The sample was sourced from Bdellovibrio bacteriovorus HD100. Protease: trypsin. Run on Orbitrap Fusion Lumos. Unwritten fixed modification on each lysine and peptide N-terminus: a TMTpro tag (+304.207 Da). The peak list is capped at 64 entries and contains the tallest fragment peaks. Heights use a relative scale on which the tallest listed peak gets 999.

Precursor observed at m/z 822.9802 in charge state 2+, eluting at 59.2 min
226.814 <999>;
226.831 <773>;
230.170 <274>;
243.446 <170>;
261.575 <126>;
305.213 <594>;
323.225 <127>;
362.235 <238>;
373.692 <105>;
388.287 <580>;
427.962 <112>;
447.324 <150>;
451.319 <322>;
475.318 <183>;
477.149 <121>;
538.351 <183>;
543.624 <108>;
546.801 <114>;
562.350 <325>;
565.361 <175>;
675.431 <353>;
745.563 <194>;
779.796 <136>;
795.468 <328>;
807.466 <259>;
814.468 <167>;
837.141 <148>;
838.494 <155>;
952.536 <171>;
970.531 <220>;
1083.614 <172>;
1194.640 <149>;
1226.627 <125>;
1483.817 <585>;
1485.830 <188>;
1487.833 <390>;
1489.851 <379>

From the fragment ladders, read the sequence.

Since the precursor at m/z 822.9802 has charge 2+, its neutral mass is 1643.946 Da.

y ladder, starting at 19.018 for water plus a proton, read from the C-terminus:
y1 451.319: +432.301 = K(+304.21)
y2 565.361: +114.042 = N
y4 807.466: +242.105 = possibly N + Q (order not shown)
y5 970.531: +163.065 = Y
y6 1083.614: +113.083 = L/I
Taking the last y ion from MH+ leaves 561.34 = possibly A + W, or R + T, after taking off the terminal +304.21 (order not shown)

b ions read from the N-terminal end; the starting point is a proton (1.007):
b1 362.235: +361.228 = G with the terminal +304.21
b2 475.318: +113.083 = L/I
b3 562.350: +87.032 = S
b4 675.431: +113.081 = L/I
b5 838.494: +163.063 = Y
b6 952.536: +114.042 = N
b8 1194.640: +242.104 = possibly N + Q (order not shown)
Last b -> MH+ - H2O (whole peptide): 432.30 = K(+304.21)

Between the cleavages of b 952.536 and y 565.361, by the precursor mass: 128.06 = Q

The matched peptide is GLSLYNQNK, calculated mass 1643.949 Da. These steps cannot tell L from I.

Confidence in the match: almost certain, 99%
Peak labels: cleaved tag = 305.21, b1 = 362.24, a2 = 447.32, y1 = 451.32, b2 = 475.32, b3 = 562.35, y2 = 565.36, b4 = 675.43, y4 = 807.47, parent-NH3++ = 814.47, b5 = 838.49, b6 = 952.54, y5 = 970.53, y6 = 1083.61, b8 = 1194.64